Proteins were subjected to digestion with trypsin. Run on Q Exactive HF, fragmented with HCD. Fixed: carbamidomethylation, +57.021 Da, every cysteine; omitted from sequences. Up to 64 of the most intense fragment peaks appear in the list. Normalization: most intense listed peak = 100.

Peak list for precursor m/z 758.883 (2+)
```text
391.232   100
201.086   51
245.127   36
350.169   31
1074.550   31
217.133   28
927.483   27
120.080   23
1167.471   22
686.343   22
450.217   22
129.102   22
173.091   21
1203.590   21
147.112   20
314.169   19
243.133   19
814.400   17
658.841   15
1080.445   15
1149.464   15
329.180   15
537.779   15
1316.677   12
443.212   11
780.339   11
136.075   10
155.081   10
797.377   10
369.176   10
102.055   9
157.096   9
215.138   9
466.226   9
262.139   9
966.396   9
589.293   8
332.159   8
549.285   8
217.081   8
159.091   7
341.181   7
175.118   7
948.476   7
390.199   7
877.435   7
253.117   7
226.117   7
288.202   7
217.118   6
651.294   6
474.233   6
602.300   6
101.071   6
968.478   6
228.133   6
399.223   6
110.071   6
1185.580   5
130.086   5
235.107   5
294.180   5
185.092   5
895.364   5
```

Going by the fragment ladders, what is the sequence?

Converting the precursor at m/z 758.883 (2+) to neutral mass gives 1515.751 Da.

We read the y series from the C-terminus, starting from water plus a proton (19.018):
y1 147.112: +128.094 = K
y2 262.139: +115.027 = D
y4 450.217: +188.078 = a gap, perhaps G + M, or S + T
y5 549.285: +99.068 = V
y6 686.343: +137.058 = H
y7 814.400: +128.057 = Q
y8 927.483: +113.083 = L/I
y9 1074.550: +147.067 = F
y10 1203.590: +129.040 = E
y11 1316.677: +113.087 = L/I
Delta (MH+ - last y): 200.08 = a gap, perhaps A + E

b series from the N-terminal end, starting value H+ (1.007):
b2 201.086: +200.079 = a gap, perhaps A + E
b3 314.169: +113.083 = L/I
b4 443.212: +129.043 = E
b 968.478: +525.266 = a gap (residues unknown)

Reading, N- to C-terminus: <200.079>LEFLQHV<188.078>DK (unresolved stretches are given as masses). I and L are not distinguished.

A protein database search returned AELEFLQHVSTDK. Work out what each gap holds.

200.079 Da is AE, whose residues add up to 200.080.
188.078 Da is ST, whose residues add up to 188.080.
The peptide's calculated mass is 1515.757 Da.

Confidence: 0.99
Ion assignments:
101.071: imm. Q
102.055: imm. E
110.071: imm. H
120.080: imm. F
129.102: y1-H2O
130.086: y1-NH3
147.112: y1
173.091: a2
201.086: b2
215.138: EL-CO internal
217.081: TD internal
243.133: EL internal
262.139: y2
314.169: b3
390.199: LEF internal
443.212: b4
450.217: y4
537.779: y9 2+
549.285: y5
602.300: y10 2+
658.841: y11 2+
686.343: y6
797.377: y7-NH3
814.400: y7
927.483: y8
968.478: b8
1074.550: y9
1185.580: y10-H2O
1203.590: y10
1316.677: y11